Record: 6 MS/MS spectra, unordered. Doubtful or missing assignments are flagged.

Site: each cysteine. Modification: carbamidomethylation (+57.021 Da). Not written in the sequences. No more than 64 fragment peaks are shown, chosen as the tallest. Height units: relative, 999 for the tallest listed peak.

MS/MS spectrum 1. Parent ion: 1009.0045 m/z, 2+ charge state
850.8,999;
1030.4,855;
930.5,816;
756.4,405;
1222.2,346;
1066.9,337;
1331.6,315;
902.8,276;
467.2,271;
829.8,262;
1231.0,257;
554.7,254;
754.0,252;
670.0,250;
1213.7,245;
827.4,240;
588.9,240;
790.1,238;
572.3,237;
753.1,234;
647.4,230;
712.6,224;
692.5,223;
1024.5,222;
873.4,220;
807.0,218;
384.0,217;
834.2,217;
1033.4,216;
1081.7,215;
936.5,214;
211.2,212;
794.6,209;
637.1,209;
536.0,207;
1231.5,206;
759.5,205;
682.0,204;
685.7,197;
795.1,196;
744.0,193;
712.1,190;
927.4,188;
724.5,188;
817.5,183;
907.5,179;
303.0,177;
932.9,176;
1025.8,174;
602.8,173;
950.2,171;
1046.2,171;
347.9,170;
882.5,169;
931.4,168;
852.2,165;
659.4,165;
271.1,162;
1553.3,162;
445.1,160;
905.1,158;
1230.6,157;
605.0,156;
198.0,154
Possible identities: no confident match

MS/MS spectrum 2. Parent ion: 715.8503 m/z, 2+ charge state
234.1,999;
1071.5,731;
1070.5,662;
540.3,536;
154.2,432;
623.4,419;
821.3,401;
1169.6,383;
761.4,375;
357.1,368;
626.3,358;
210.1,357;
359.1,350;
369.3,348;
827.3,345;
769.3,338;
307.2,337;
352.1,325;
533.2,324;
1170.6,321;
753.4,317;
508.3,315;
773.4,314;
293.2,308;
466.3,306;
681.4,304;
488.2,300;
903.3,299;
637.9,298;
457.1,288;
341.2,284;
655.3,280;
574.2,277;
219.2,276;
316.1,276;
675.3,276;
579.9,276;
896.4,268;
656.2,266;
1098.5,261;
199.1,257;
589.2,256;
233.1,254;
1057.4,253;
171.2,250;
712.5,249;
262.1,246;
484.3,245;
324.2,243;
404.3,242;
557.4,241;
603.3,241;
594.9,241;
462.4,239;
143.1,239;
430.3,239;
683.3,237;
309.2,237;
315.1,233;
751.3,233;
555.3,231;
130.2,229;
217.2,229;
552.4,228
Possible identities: no peptide assigned

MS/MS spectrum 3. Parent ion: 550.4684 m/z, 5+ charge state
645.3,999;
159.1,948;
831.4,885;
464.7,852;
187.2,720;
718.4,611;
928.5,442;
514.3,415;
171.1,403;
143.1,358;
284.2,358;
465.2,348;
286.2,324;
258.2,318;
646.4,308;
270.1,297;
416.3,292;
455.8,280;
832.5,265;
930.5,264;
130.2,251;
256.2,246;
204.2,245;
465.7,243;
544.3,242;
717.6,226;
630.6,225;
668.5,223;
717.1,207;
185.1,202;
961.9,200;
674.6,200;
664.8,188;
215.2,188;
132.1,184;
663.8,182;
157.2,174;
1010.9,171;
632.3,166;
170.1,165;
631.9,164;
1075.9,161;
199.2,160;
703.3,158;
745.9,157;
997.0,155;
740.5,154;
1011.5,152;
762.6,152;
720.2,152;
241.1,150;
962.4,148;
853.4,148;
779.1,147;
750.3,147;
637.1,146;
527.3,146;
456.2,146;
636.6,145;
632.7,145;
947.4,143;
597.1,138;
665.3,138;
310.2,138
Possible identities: no confident match

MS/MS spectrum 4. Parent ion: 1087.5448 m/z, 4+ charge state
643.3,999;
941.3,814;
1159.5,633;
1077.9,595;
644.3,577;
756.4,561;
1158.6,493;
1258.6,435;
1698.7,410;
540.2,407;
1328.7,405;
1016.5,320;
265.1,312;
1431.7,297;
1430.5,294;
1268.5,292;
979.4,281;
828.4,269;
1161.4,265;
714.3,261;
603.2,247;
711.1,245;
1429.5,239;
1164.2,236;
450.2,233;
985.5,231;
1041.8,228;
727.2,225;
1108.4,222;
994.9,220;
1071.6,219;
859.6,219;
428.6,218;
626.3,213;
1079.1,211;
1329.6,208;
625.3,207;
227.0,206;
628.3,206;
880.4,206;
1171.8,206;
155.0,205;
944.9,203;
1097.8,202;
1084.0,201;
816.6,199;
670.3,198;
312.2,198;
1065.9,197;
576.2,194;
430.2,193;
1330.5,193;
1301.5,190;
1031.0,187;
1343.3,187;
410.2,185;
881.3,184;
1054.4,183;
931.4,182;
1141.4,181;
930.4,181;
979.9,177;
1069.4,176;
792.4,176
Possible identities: no peptide assigned

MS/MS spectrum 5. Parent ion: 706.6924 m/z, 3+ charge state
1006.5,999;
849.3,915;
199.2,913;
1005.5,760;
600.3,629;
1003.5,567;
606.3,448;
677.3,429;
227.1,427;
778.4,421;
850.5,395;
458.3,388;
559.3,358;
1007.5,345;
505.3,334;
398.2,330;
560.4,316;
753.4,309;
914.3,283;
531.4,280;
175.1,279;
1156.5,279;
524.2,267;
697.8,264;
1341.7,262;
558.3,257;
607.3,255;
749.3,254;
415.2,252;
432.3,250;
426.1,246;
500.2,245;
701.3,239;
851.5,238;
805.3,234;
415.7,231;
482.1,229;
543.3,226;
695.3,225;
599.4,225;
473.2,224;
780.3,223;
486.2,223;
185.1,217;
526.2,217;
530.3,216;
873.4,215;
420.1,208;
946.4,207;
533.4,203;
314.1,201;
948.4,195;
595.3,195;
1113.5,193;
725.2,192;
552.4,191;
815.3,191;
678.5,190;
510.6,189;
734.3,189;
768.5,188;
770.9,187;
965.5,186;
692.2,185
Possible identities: unassigned

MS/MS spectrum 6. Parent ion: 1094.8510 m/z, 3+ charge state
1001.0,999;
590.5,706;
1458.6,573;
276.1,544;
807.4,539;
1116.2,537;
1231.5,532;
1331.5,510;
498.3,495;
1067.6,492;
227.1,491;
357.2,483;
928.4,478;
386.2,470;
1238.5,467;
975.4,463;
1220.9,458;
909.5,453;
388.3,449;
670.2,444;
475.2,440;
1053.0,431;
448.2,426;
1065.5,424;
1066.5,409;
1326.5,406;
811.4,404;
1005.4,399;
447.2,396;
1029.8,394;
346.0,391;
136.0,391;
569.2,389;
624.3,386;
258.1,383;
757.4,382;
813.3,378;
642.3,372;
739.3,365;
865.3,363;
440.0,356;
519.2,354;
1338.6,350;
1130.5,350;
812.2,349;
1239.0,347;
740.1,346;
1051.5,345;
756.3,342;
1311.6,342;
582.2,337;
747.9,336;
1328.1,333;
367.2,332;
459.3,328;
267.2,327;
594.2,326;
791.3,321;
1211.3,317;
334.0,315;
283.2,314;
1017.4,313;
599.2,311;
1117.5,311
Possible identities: unknown

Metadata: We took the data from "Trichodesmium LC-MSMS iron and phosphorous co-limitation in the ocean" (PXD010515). Sample organism: Trichodesmium erythraeum IMS101. Sample conditions: strain: IMS101. Digestion was done with trypsin. For these measurements the instrument was Orbitrap Fusion. Fragment masses are of low resolution, good to about 0.5 m/z.